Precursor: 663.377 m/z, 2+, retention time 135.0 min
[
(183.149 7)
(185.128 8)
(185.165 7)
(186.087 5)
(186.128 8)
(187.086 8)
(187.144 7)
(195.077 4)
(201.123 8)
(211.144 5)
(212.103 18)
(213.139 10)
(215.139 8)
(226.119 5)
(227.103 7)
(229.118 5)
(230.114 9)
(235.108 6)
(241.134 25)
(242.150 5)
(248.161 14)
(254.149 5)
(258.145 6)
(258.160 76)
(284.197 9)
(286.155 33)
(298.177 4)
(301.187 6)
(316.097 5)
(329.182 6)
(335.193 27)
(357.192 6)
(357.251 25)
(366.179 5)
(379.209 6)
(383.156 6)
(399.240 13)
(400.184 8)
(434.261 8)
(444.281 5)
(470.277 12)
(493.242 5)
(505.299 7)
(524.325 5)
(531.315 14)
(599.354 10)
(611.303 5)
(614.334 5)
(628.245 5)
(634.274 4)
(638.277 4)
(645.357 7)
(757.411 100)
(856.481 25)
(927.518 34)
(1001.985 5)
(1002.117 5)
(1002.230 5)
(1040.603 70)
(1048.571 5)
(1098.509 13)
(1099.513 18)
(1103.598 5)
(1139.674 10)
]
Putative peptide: WVLAVPESSPIK
Match confidence: 0.99
Molecular formula: C63H100N14O17
Calculated monoisotopic mass: 1324.7391 Da
Matched intensity: 57%
Bond coverage: 8 of 11
Protein match: ATP phosphoribosyltransferase (hisG, Q8KB10)
Protein positions: 101-112
Observed mass: 1324.739 Da
Order not fixed by the main ion series: P6-E7, P10-K12
Fragment matches:
PI-CO internal 183.149
LA internal 185.128
PI internal 211.144
PE internal 227.103
a(2) 258.160
VLA internal 284.197
b(2) 286.155
SPI internal 298.177
y(3) 357.251
y(7)++ 379.209
b(3) 399.240
y(4) 444.281
b(4) 470.277
y(5) 531.315
PESSPI internal 611.303
y(7) 757.411
y(8) 856.481
y(9) 927.518
y(10) 1040.603
y(11) 1139.674

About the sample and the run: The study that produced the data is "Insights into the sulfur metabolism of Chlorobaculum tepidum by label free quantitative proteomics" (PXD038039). The sample derives from Chlorobaculum tepidum TLS. Sample conditions: material: whole cell lysate; time: 20 hours post incubation. Digestion of the proteins employed trypsin. The fragmentation method was HCD.